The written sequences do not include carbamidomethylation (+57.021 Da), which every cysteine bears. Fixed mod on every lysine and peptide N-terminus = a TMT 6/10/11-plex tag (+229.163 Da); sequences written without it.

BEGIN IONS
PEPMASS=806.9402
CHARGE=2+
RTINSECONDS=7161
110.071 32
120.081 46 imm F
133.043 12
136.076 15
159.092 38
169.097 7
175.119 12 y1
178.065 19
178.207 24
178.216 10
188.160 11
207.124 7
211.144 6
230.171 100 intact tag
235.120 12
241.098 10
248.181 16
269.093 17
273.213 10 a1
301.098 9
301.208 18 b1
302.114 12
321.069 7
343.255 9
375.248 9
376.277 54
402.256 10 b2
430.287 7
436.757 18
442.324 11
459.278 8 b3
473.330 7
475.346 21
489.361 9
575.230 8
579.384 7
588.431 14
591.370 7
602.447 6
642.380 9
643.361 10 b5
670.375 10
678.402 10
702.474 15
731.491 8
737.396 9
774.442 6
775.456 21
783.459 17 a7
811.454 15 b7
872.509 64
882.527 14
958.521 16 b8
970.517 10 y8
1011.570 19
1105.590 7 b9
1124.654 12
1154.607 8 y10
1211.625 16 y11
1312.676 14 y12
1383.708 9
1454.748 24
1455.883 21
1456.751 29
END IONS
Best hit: ATGPSPAFFVFSR, 99%
Mods: only the fixed ones | Calculated monoisotopic mass: 1611.8612 Da | Cleavages seen: 8 of 12 | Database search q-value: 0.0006 | Protein match: Ig-like domain-containing protein (IGHM, A0ABI7Y0A9) | Organism: Felis catus | Observed mass: 1611.866 Da | Order not fixed by the main ion series: P4-S5, P6-A7, V10-S12

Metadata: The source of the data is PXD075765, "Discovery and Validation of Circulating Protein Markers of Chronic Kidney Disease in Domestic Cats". The sample material stems from Felis catus. Proteolysis was carried out with trypsin. Instrument | Orbitrap Fusion Lumos.